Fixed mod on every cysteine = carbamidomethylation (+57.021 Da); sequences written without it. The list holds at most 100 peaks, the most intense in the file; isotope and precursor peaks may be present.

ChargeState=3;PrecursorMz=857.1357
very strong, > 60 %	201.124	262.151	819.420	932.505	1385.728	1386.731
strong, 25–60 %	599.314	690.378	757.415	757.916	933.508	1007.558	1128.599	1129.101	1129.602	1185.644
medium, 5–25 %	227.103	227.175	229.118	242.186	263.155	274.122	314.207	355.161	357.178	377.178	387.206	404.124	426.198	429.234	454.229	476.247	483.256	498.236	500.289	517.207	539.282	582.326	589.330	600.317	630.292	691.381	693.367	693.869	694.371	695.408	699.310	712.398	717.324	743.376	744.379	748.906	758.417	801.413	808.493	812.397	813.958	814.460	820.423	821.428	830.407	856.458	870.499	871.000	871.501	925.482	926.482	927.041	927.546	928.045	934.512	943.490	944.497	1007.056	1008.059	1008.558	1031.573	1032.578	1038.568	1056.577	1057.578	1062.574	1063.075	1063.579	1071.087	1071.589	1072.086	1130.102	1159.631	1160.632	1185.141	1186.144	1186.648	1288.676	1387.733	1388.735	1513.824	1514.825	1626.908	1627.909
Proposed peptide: SLLDQCLLLKPEQVIETIVDSR [0.99]
Modified residues: only the fixed ones; Elemental formula: C112H193N29O37S; Monoisotopic mass: 2568.3833 Da; Error: +0.8 ppm; Matched intensity: 92%; Cleavages seen: 19 of 21; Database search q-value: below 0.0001; Measured neutral mass: 2568.385 Da
Fragment ions:
* 201.124 = b2
* 227.103 = int(PE)
* 227.175 = int(LL)
* 229.118 = int(LD)
* 242.186 = int(LK)
* 262.151 = y2
* 263.155 = y2 13C
* 274.122 = int(CL)
* 314.207 = b3
* 355.161 = int(PEQ)
* 357.178 = int(LDQ)
* 377.178 = y3
* 387.206 = int(CLL)
* 404.124 = int(DQC)
* 429.234 = b4
* 454.229 = int(PEQV)
* 476.247 = y4
* 483.256 = int(KPEQ)
* 500.289 = int(CLLL)
* 517.207 = int(LDQC)
* 539.282 = b5-18
* 589.330 = y5
* 690.378 = y6
* 691.381 = y6 13C
* 693.367 = y12^2
* 693.869 = y12^2 13C
* 694.371 = y12^2 13C2
* 699.310 = b6-18
* 717.324 = b6
* 748.906 = y13-17^2
* 757.415 = y13^2
* 757.916 = y13^2 13C
* 758.417 = y13^2 13C2
* 801.413 = y7-18
* 812.397 = b7-18
* 813.958 = y14^2
* 814.460 = y14^2 13C
* 819.420 = y7
* 820.423 = y7 13C
* 821.428 = y7 13C2
* 830.407 = b7
* 870.499 = y15^2
* 871.000 = y15^2 13C
* 871.501 = y15^2 13C2
* 925.482 = b8-18
* 926.482 = b8-18 13C
* 927.041 = y16^2
* 927.546 = y16^2 13C
* 928.045 = y16^2 13C2
* 932.505 = y8
* 933.508 = y8 13C
* 934.512 = y8 13C2
* 943.490 = b8
* 944.497 = b8 13C
* 1007.056 = y17^2
* 1007.558 = y17^2 13C
* 1008.059 = y17^2 13C2
* 1008.558 = y17^2 13C3
* 1031.573 = y9
* 1032.578 = y9 13C
* 1038.568 = b9-18
* 1056.577 = b9
* 1057.578 = b9 13C
* 1062.574 = y18-17^2
* 1063.075 = y18-17^2 13C
* 1063.579 = y18-17^2 13C2
* 1071.087 = y18^2
* 1071.589 = y18^2 13C
* 1072.086 = y18^2 13C2
* 1128.599 = y19^2
* 1129.101 = y19^2 13C
* 1129.602 = y19^2 13C2
* 1130.102 = y19^2 13C3
* 1159.631 = y10
* 1160.632 = y10 13C
* 1185.141 = y20^2
* 1185.644 = y20^2 13C
* 1186.144 = y20^2 13C2
* 1186.648 = y20^2 13C3
* 1288.676 = y11
* 1385.728 = y12
* 1386.731 = y12 13C
* 1387.733 = y12 13C2
* 1388.735 = y12 13C3
* 1513.824 = y13
* 1514.825 = y13 13C
* 1626.908 = y14
* 1627.909 = y14 13C

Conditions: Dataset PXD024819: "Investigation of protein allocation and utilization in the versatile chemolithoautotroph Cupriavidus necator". The material is from Cupriavidus necator H16. The sample: strain: H16 (DSM 428); genome: GCA_000009285.2; material: whole cells; setting: chemostat steady state; medium: minimal medium, ammonium limitation (fructose carbon source); dilution rate: 0.20 per hour. Protein digestion was performed with trypsin. Acquired on Q Exactive HF with HCD.